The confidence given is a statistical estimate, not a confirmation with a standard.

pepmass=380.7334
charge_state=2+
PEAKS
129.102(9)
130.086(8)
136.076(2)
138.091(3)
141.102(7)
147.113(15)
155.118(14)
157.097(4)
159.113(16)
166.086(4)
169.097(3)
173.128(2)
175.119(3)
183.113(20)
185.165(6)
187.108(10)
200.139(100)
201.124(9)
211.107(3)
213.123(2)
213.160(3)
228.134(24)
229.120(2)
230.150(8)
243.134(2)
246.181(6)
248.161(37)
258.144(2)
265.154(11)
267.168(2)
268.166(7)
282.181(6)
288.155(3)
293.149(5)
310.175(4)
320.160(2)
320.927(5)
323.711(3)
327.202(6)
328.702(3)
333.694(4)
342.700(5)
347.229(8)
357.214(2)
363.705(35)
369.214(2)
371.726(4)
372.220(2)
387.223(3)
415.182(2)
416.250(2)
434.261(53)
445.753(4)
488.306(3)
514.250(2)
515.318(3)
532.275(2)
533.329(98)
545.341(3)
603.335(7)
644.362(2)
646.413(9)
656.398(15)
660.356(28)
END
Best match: NLVSVTK
Assignment confidence: 99%
Precursor mass error: +4.2 ppm
Explained intensity: 70%
Bonds covered: 6 of 6
Fragment ions: a(2) at 200.139, y(5) at 533.329, y(4) at 434.261, y(2) at 248.161, b(2) at 228.134, int VT-H2O at 183.113, int VS-CO at 159.113, y(1) at 147.113, int VS at 187.108, y(6) at 646.413, y(1)-H2O at 129.102, int VT at 201.124, y(2)-H2O at 230.150, y(3) at 347.229, y(1)-NH3 at 130.086, b(3) at 327.202, int LV-CO at 185.165, b(3)-NH3 at 310.175, prec-H2O(2+) at 371.726, y(5)-H2O at 515.318, int VSVT at 387.223, b(2)-NH3 at 211.107, y(6)(2+) at 323.711, int SVT at 288.155, int VS-H2O at 169.097, int LV at 213.160, prec-NH3(2+) at 372.220, y(5)(2+) at 267.168, int VT-CO at 173.128, y(4)-H2O at 416.250

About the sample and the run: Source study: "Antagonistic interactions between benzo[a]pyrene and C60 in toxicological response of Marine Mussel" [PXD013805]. Sample origin: Mytilus galloprovincialis. Conditions of this sample: material: digestive gland. Peptides were generated by digestion with trypsin. The instrument used was LTQ Orbitrap Velos.